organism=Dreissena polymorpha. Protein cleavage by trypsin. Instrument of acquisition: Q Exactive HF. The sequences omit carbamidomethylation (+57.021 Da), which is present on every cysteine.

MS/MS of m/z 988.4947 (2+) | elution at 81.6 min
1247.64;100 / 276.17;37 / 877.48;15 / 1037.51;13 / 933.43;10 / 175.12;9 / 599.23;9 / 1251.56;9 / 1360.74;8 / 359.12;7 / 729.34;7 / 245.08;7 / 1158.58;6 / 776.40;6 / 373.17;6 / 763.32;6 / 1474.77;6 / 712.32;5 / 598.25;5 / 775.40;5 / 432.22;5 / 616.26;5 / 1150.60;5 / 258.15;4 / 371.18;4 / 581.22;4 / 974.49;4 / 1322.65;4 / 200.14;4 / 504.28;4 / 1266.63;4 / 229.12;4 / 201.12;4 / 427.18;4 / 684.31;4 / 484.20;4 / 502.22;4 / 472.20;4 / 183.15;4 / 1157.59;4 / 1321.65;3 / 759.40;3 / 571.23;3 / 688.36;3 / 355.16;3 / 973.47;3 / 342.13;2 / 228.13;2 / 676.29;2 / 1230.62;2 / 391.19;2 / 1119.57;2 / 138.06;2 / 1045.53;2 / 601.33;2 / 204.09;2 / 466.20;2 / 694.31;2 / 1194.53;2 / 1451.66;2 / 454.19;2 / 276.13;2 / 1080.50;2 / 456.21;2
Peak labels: 175.12: y1 +R; 276.17: y2 +T; 391.19: y3 +D; 504.28: y4 +L; 877.48: y7 +PYL; 1037.51: y8 +C; 1150.60: y9 +I; 1247.64: y10 +P; 1360.74: y11 +L; 1474.77: y12 +N; 258.15: b3 +SGI; 373.17: b4 +D; 502.22: b5 +E; 616.26: b6 +N; 729.34: b7 +L; 1230.62: y10-NH3; 355.16: b4-H2O; 484.20: b5-H2O; 598.25: b6-H2O; 599.23: b6-NH3; 712.32: b7-NH3; 200.14: internal NL-CO; 201.12: internal ID-CO; 228.13: internal NL; 229.12: internal ID; 245.08: internal DE; 359.12: internal DEN; 371.18: internal PIC; 472.20: internal IDEN
Peptide: SGIDENLPICPYLLDTR
Est. probability: 99%
Formula: C86H138N22O29S
Theoretical neutral mass: 1974.9721 Da
Precursor error: +1.4 ppm
Cleavages seen: 12 of 16
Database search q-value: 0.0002
From protein: Sortilin-related receptor (DPMN_031557, A0A9D4RJF5)
Location: 1460-1476
Species: Dreissena polymorpha
Observed mass: 1974.975 Da
Stretches of unproven order: S1-I3, P11-L13